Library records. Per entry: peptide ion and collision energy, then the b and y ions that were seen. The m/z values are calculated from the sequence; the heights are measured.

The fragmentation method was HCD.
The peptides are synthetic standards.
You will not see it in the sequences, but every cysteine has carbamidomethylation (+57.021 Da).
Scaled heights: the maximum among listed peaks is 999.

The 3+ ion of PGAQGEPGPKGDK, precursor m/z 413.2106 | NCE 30
1012.506 62 = y10+
884.447 333 = y9+
698.383 964 = y7+
601.330 591 = y6+
570.786 179 = y12++
546.259 58 = b12++
544.309 338 = y5+
542.275 143 = y11++
540.241 304 = b6+
506.757 55 = y10++
411.199 155 = b5+
354.177 194 = b4+
349.695 999 = y7++
319.161 117 = y3+
226.119 458 = b3+
155.081 403 = b2+
147.113 210 = y1+

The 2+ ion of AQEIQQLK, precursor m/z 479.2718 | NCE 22
886.499 3 = y7+
811.431 33 = b7+
758.441 999 = y6+
698.347 17 = b6+
629.398 238 = y5+
570.288 16 = b5+
516.314 150 = y4+
443.753 96 = y7++
442.230 40 = b4+
388.255 50 = y3+
379.724 3 = y6++
329.146 155 = b3+
260.197 29 = y2+
200.103 516 = b2+
147.113 59 = y1+

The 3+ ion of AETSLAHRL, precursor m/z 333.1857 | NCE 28
797.463 16 = y7+
696.415 254 = y6+
609.383 356 = y5+
502.251 2 = b5+
496.299 999 = y4+
463.756 11 = y8++
425.262 472 = y3+
399.235 113 = y7++
348.711 191 = y6++
305.195 151 = y5++
302.135 3 = b3+
288.203 118 = y2+
248.653 125 = y4++
213.135 75 = y3++
201.087 148 = b2+
132.102 5 = y1+

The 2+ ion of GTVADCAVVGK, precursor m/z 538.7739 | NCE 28
918.471 224 = y9+
819.403 999 = y8+
748.366 640 = y7+
633.339 186 = y6+
473.308 54 = y5+
459.739 296 = y9++
444.209 50 = b5+
410.205 91 = y8++
402.271 53 = y4+
329.182 107 = b4+
303.203 243 = y3+
258.145 159 = b3+
204.134 302 = y2+
159.076 200 = b2+
147.113 188 = y1+

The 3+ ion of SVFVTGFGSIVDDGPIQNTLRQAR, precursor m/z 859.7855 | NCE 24
1196.124 119 = y22++
1122.590 179 = y21++
1073.056 827 = y20++
1022.532 999 = y19++
994.021 172 = y18++
920.487 560 = y17++
891.977 128 = y16++
848.460 97 = y15++
791.918 163 = y14++
742.384 69 = y13++
738.382 49 = b7+
684.871 101 = y12++
627.357 202 = y11++
591.314 28 = b6+
534.292 103 = b5+
530.316 16 = y4+
433.245 113 = b4+
334.176 386 = b3+
187.108 119 = b2+
175.119 29 = y1+